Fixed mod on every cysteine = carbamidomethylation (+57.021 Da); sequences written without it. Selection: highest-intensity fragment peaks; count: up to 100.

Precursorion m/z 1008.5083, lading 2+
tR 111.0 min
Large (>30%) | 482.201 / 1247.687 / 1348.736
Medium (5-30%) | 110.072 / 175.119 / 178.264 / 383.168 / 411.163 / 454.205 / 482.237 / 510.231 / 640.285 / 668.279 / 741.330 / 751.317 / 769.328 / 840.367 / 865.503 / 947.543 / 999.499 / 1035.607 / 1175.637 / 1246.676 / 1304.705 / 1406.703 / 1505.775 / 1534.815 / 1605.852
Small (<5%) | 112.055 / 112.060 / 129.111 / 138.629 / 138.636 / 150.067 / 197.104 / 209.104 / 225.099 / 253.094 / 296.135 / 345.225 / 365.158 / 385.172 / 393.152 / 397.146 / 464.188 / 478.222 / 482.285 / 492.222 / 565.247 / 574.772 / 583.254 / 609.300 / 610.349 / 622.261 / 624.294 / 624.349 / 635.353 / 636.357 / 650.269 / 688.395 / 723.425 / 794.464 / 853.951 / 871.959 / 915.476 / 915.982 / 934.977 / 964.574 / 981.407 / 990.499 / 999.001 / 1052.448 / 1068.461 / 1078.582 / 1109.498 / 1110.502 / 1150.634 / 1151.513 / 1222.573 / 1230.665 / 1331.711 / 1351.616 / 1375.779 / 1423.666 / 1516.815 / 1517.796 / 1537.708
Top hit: GESHAWTPDAVAALQHAVR (confidence 99%)
Molecular formula: C88H134N28O27; Theoretical neutral mass: 2014.9973 Da; Precursor mass error: +2.3 ppm; Intensity explained: 73%; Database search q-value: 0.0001; Taxon: Rhizobium etli; Measured neutral mass: 2015.002 Da
Ion assignments: 110.072 = immonium H; 175.119 = y_1; 197.104 = internal-SH-CO; 209.104 = internal-HA; 225.099 = internal-SH; 296.135 = internal-SHA; 345.225 = y_3; 383.168 = a_4; 385.172 = internal-TPDA; 393.152 = b_4-H2O; 411.163 = b_4; 454.205 = a_5; 464.188 = b_5-H2O; 482.201 = b_5; 482.285 = y_4; 610.349 = y_5; 624.349 = y_12^2+; 640.285 = a_6; 650.269 = b_6-H2O; 668.279 = b_6; 723.425 = y_6; 741.330 = a_7; 751.317 = b_7-H2O; 769.328 = b_7; 794.464 = y_7; 865.503 = y_8; 871.959 = y_16^2+; 915.476 = y_17^2+; 915.982 = y_17^2+ isotope; 947.543 = y_9-NH3; 964.574 = y_9; 981.407 = b_9; 999.499 = precursor-H2O^2+; 1035.607 = y_10; 1052.448 = b_10; 1150.634 = y_11; 1151.513 = b_11; 1230.665 = y_12-NH3; 1247.687 = y_12; 1331.711 = y_13-NH3; 1348.736 = y_13; 1516.815 = y_14-H2O; 1517.796 = y_14-NH3; 1534.815 = y_14; 1605.852 = y_15

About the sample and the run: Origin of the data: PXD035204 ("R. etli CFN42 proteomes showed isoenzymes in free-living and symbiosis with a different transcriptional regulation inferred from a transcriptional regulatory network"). Source species: Rhizobium etli CFN 42. Cells lysed in urea/CHAPS, reduced, alkylated with IAA, ethanol-precipitated, lysines chemically acetylated, trypsin-digested, SDC removed; nano-LC-MS/MS on Orbitrap, MaxQuant label-free identification. Experimental condition: strain: CFN42; material: free-living cells; setting: free-living culture; time: 6 h growth; medium: minimal medium with ammonium chloride and succinate. Digestion of the proteins employed trypsin. The instrument was LTQ, and the fragmentation method was HCD.